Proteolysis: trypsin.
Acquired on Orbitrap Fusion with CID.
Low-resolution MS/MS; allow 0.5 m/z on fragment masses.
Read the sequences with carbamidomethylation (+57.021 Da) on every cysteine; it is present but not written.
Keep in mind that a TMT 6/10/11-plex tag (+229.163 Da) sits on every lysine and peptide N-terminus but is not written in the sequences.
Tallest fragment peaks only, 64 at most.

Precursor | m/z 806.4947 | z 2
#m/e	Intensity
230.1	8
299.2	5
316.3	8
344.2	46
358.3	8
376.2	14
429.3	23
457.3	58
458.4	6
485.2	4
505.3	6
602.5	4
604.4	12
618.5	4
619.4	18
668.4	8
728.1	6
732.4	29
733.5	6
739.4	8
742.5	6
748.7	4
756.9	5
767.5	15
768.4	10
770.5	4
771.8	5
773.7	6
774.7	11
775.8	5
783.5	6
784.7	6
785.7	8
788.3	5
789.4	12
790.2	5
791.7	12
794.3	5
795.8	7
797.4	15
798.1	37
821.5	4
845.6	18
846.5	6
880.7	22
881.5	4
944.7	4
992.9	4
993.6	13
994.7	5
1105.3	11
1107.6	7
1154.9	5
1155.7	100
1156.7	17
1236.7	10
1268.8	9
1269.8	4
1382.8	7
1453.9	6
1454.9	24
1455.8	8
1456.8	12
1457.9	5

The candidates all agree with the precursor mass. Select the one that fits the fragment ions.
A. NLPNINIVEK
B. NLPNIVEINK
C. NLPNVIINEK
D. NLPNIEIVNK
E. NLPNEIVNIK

C, sequence NLPNVIINEK. The matched b and y ions number 11 for A, 10 for B, 16 for C, 8 for D and 9 for E.

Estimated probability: 99%
Labelled peaks:
- 316.3: a1
- 344.2: b1
- 358.3: y1-18
- 376.2: y1
- 429.3: a2
- 457.3: b2
- 458.4: b2 13C
- 505.3: y2
- 619.4: y3
- 668.4: b4
- 732.4: y4
- 733.5: y4 13C
- 739.4: a5
- 767.5: b5
- 768.4: b5 13C
- 797.4: precursor-18^2
- 845.6: y5
- 846.5: y5 13C
- 880.7: b6
- 881.5: b6 13C
- 944.7: y6
- 993.6: b7
- 994.7: b7 13C
- 1107.6: b8
- 1155.7: y8
- 1156.7: y8 13C
- 1236.7: b9
- 1268.8: y9
- 1269.8: y9 13C